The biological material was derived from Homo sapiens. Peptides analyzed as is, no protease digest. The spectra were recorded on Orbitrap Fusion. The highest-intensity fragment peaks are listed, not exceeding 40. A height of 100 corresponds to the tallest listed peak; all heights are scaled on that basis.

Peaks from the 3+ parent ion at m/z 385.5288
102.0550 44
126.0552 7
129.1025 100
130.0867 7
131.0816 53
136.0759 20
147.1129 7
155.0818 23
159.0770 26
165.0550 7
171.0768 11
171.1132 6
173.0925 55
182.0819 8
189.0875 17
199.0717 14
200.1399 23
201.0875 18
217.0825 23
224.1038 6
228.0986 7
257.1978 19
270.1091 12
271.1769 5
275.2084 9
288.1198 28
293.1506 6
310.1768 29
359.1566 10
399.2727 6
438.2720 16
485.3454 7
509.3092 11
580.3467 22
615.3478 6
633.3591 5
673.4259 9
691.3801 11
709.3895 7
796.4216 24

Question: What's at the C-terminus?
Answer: Tyrosine (Y).

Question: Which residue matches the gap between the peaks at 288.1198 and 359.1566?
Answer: Gap of 71.0368 observed, consistent with residue mass 71.0371 for alanine (A).

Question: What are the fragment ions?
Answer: 182.0819 = y(1); 310.1768 = y(2); 438.2720 = y(3); 509.3092 = y(4); 580.3467 = y(5); 709.3895 = y(6); 796.4216 = y(7); 201.0875 = b(2); 288.1198 = b(3); 359.1566 = b(4); 293.1506 = y(2)-NH3; 691.3801 = y(6)-H2O; 270.1091 = b(3)-H2O; 173.0925 = a(2); 271.1769 = internal AAK; 399.2727 = internal AAKK; 102.0550 = E immonium; 136.0759 = Y immonium

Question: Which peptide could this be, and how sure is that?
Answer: AESASEAAKKY
Match confidence: 0.99

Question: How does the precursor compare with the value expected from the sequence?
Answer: We calculate m/z 385.5278, so the error is +2.6 ppm.

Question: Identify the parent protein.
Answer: B-cell receptor-associated protein 31 (BCAP31, P51572), residues 140 to 150.

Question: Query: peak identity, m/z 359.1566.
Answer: The m/z 359.1566 peak is b(4), meaning the first 4 residues (AESA), charge 1+.

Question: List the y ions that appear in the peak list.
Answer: y1, y2, y3, y4, y5, y6 and y7.